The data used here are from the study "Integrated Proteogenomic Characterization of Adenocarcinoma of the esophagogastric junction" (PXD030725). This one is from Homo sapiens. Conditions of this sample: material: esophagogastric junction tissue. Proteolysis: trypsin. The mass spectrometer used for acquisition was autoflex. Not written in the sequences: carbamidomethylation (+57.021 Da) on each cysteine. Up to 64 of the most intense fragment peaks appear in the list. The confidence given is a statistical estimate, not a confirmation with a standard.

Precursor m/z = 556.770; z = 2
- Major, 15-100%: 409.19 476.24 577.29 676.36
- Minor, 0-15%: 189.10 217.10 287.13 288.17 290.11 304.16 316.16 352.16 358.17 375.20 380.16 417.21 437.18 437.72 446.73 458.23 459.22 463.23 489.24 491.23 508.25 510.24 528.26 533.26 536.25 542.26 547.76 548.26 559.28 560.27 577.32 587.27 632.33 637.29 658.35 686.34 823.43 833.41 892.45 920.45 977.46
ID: unknown
Neutral mass: 1111.525 Da